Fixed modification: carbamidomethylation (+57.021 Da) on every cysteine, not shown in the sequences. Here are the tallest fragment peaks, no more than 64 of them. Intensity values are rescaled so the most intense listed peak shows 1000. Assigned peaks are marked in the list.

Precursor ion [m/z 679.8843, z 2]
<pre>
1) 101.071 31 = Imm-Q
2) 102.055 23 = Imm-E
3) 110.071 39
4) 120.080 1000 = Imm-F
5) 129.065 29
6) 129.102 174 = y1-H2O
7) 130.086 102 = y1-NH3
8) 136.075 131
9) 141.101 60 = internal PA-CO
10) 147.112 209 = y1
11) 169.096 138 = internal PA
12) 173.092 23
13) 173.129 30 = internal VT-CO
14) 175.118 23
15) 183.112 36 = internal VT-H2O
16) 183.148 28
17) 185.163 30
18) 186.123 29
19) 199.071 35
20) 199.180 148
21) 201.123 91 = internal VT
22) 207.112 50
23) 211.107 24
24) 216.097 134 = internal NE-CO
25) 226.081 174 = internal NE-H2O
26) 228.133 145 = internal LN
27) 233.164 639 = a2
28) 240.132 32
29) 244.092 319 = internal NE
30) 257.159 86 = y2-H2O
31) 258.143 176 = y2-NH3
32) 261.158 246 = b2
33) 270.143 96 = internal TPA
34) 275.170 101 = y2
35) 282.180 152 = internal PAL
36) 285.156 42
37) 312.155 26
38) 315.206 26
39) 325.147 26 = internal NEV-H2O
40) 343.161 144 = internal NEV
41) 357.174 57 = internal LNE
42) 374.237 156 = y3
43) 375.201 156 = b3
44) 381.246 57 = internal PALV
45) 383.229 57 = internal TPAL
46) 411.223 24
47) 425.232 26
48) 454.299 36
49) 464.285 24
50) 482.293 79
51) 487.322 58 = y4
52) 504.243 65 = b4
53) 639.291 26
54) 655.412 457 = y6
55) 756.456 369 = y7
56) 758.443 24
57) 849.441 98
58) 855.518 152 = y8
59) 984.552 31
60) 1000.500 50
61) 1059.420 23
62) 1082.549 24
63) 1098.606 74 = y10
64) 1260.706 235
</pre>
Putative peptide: FLNEVTPALVQK (99%)
Calculated mass: 1357.7606 Da | Matched intensity: 81% | Observed mass: 1357.754 Da | Residues the ladder does not order: F1-L2, P7-A8

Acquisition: Peptides were produced with trypsin as the protease. Recorded on Q Exactive. The software merged each recognised isotope cluster into one peak at charge 1.